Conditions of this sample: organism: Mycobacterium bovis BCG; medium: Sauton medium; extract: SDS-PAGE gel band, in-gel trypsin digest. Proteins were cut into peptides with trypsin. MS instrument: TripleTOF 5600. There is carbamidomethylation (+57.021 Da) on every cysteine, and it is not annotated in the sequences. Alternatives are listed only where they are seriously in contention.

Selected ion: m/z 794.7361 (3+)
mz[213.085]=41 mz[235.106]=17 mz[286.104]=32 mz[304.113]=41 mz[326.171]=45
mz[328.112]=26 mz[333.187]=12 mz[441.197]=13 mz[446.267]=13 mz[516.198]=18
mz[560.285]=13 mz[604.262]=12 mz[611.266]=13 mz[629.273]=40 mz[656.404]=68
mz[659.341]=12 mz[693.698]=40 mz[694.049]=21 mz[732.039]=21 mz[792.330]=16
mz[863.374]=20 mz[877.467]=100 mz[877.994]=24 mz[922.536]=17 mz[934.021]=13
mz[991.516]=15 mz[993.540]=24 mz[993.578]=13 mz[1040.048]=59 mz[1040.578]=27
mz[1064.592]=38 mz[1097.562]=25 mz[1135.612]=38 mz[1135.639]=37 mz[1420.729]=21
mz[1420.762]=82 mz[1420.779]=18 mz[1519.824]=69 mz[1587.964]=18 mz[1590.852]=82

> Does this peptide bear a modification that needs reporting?
None.

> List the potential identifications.
TSDPDIYAVGDIAAAEHPLLGTR
ID confidence: near certain, 99%

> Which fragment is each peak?
333.187,y3
446.267,y4
656.404,y6
993.540,y9
1064.592,y10
1135.612,y11
1420.762,y14
1519.824,y15
1590.852,y16
877.467,y17++
934.021,y18++
991.516,y19++
1040.048,y20++
693.698,y20+++
1097.562,y21++
732.039,y21+++
304.113,b3
516.198,b5
629.273,b6
792.330,b7
863.374,b8
286.104,b3-H2O
611.266,b6-H2O
213.085,DP internal
235.106,YA internal
326.171,PDI internal
328.112,DPD internal
441.197,DPDI internal
659.341,PDIYAV internal